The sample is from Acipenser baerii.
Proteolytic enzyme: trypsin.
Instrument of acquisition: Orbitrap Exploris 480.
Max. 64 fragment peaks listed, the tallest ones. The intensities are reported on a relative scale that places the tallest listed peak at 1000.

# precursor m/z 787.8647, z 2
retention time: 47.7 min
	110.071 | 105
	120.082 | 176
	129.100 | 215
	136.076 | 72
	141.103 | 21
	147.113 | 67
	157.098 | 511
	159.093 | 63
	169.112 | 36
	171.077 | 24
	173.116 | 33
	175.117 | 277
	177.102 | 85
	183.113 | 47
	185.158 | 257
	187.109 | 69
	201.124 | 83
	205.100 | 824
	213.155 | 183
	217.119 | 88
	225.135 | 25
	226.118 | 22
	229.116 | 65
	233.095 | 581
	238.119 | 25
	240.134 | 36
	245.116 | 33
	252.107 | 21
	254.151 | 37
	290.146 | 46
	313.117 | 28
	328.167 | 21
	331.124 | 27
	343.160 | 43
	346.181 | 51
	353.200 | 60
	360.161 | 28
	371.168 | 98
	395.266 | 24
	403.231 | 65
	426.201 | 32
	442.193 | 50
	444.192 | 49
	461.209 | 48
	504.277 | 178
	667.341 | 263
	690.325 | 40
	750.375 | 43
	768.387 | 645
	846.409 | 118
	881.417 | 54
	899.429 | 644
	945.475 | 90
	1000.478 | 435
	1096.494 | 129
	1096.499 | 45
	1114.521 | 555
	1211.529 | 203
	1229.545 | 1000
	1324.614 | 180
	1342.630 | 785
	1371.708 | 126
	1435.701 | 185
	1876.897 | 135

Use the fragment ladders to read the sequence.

Neutral mass 1573.715 Da (precursor m/z 787.8647, 2+).

y series, C-terminal residue first, counted from water plus a proton (19.018):
y1 175.117: +156.099 = R
y2 290.146: +115.029 = D
y3 403.231: +113.085 = L/I
y4 504.277: +101.046 = T
y5 667.341: +163.064 = Y
y6 768.387: +101.046 = T
y7 899.429: +131.042 = M
y8 1000.478: +101.049 = T
y9 1114.521: +114.043 = N
y10 1229.545: +115.024 = D
y11 1342.630: +113.085 = L/I
Whole peptide (MH+) minus the last y ion: 232.09 = possibly M + T

b ladder as read from the N-terminus, with a proton (1.007) as the base:
b2 233.095: +232.088 = possibly M + T
b3 346.181: +113.086 = L/I
b4 461.209: +115.028 = D

Reading, N- to C-terminus: [232.088 Da]LDNTMTYTLDR (unresolved stretches are given as masses). L stands for leucine or isoleucine, which have the same mass.

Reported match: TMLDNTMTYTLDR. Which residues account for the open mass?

TM accounts for the 232.088 gap (calc. 232.088).
The whole peptide comes to 1573.712 Da, against 1573.715 measured.

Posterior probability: 0.99
Identified fragments:
m/z 1229.545: y10
m/z 205.100: a2
m/z 1342.630: y11
m/z 768.387: y6
m/z 899.429: y7
m/z 233.095: b2
m/z 1114.521: y9
m/z 1000.478: y8
m/z 175.117: y1
m/z 667.341: y5
m/z 1211.529: y10-18
m/z 1324.614: y11-18
m/z 504.277: y4
m/z 201.124: internal LD-28
m/z 136.076: immonium Y
m/z 229.116: internal LD
m/z 403.231: y3
m/z 881.417: y7-18
m/z 346.181: b3
m/z 461.209: b4
m/z 290.146: y2
m/z 343.160: internal LDN
m/z 750.375: y6-18
m/z 360.161: internal MLD
m/z 313.117: internal DNT-18
m/z 331.124: internal DNT
m/z 328.167: b3-18